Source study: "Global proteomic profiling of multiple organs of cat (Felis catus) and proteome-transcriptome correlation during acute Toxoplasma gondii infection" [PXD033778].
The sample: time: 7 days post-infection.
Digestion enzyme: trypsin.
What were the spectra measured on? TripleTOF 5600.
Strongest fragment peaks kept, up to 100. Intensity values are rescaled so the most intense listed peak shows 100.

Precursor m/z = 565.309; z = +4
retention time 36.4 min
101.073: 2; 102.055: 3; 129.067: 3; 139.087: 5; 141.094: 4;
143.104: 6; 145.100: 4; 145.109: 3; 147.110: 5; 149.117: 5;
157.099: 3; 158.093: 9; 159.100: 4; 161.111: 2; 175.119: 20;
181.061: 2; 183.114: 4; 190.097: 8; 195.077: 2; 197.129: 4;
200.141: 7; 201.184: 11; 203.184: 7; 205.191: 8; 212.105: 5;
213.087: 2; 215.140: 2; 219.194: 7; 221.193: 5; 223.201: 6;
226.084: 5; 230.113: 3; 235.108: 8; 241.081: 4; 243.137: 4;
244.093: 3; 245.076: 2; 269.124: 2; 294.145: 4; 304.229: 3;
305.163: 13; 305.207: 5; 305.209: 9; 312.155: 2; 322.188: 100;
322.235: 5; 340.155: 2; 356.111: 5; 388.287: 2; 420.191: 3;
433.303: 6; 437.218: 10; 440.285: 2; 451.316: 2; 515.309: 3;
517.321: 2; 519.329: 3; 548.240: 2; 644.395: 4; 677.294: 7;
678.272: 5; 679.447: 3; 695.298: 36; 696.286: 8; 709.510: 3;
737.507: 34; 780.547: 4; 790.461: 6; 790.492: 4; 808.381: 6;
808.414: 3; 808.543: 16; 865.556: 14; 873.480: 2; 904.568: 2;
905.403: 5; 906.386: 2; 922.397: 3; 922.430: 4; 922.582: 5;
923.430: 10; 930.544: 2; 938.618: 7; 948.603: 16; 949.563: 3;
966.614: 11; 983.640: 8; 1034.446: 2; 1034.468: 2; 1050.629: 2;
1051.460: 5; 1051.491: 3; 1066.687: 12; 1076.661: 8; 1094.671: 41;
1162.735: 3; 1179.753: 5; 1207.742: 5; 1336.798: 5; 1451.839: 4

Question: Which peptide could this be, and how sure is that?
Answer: [iTRAQ8plex]-K[iTRAQ8plex]AGTQIENIEEDFR (confidence 99%)

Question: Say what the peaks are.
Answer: Imm-E at 102.06 | y1-NH3 at 158.09 | y1 at 175.12 | int. TQ at 230.11 | int. EN at 244.09 | int. ED at 245.08 | y2-NH3 at 305.16 | tag ion at 305.21 | y2 at 322.19 | y3-NH3 at 420.19 | y3 at 437.22 | y4-H2O at 548.24 | y5-H2O at 677.29 | y5-NH3 at 678.27 | y5 at 695.30 | a1 at 709.51 | b1 at 737.51 | a2 at 780.55 | y6 at 808.38 | b2 at 808.54 | b3 at 865.56 | y7-NH3 at 905.40 | y7 at 922.43 | a4 at 938.62 | b4-H2O at 948.60 | b4 at 966.61 | y8-NH3 at 1034.45 | y8 at 1051.46 | b5-H2O at 1076.66 | b5 at 1094.67 | a6 at 1179.75 | b6 at 1207.74 | b7 at 1336.80

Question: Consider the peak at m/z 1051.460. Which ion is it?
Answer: It is y8 at m/z 1051.460: the last 8 residues (ENIEEDFR), charge 1+.

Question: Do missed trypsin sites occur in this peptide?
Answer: 1, on the C-terminal side of K1.

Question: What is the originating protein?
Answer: Actinin alpha 1 (ACTN1, A0ABI8ADT8), residues 47 to 60 (not unique: other genes encoding it, 2).

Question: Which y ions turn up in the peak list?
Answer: y1, y2, y3, y5, y6, y7 and y8.